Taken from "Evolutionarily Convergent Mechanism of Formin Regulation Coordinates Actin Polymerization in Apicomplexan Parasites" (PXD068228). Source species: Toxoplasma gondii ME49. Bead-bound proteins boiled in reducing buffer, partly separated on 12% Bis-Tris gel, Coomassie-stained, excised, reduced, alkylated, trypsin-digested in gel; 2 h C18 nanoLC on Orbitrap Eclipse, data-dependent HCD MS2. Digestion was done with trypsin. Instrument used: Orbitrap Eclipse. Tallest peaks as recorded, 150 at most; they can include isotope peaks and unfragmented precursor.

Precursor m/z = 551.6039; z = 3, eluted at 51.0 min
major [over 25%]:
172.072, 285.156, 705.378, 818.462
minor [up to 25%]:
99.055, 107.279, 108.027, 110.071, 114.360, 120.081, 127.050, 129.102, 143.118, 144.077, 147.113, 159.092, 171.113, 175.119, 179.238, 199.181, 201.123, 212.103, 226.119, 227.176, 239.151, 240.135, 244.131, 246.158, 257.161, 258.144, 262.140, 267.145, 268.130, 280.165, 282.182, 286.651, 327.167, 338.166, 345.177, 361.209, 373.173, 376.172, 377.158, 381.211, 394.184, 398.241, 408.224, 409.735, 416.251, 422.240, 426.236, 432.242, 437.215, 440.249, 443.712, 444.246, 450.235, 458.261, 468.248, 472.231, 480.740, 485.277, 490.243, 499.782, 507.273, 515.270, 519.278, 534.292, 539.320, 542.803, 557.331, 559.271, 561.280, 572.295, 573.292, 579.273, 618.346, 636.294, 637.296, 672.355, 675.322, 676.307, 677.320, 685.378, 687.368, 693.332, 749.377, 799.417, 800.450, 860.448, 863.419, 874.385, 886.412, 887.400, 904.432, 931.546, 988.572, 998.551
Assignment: QQHIADPNLGM[Oxidation]WAR
Certainty: 90%
Could also be: n/a
Modifications: oxidation on M11; Elemental formula: C71H109N23O21S; Calculated mass: 1651.7889 Da; Bonds covered: 9 of 13; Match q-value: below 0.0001; Source protein: Rhoptry neck protein RON5 (RON5, S8ERS3); Position in protein: 849-862; Species: Toxoplasma gondii
Interpreted peaks: [(110.07, "immonium H"), (159.09, "immonium W"), (175.12, "y1"), (246.16, "y2"), (338.17, "b6-H2O^2"), (376.17, "b3-H2O"), (377.16, "b3-NH3"), (394.18, "b3"), (443.71, "b8-H2O^2"), (472.23, "y8-NH3^2"), (480.74, "y8^2"), (490.24, "b4-NH3"), (507.27, "b4"), (515.27, "y4-CH4SO"), (561.28, "b5-NH3"), (572.30, "y5-CH4SO"), (579.27, "y4"), (636.29, "y5"), (637.30, "y5 iso1"), (675.32, "b6-H2O"), (676.31, "b6-NH3"), (685.38, "y6-CH4SO"), (693.33, "b6"), (749.38, "y6"), (863.42, "y7"), (886.41, "b8-H2O"), (887.40, "b8-NH3"), (904.43, "b8")]
Another precursor seems to contribute: NGILSVSAVDK (2+, m/z 551.81): y1 147.11, b2 172.07, y2 262.14, b3 285.16, y3 361.21, b4 398.24, b5 485.28, y5 519.28, y6 618.35, y7 705.38, y8 818.46, y9 931.55, y10 988.57